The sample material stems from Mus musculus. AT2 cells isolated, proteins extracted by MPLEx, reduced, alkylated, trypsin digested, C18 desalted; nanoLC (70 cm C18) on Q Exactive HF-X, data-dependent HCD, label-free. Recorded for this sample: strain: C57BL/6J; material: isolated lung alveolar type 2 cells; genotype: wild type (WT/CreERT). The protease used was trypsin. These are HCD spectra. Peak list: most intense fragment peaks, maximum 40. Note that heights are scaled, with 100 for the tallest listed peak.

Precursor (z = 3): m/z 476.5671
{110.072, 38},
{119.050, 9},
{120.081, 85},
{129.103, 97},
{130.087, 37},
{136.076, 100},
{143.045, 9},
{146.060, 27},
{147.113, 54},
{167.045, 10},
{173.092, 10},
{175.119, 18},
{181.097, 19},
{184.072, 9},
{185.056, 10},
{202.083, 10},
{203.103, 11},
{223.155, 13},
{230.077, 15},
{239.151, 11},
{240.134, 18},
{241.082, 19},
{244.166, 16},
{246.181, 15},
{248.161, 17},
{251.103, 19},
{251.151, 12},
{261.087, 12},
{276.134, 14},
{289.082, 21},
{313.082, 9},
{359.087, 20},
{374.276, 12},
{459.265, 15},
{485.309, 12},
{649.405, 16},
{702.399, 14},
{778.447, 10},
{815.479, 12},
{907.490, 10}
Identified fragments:
- 147.113: y1
- 246.181: y2
- 374.276: y3
- 649.405: y5
- 778.447: y6
- 907.490: y7
- 230.077: b2
- 129.103: y1-H2O
- 130.087: y1-NH3
- 485.309: y4-NH3
- 202.083: a2
- 276.134: int(FQ)
- 120.081: immonium F
- 136.076: immonium Y
Suggested sequence: NDYQEEFQKVK
Match confidence: secure, 99%
Cleavages seen: 7 of 10; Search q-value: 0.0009; Order not shown by the fragments: N1-D2, Y3-Q4, F7-Q8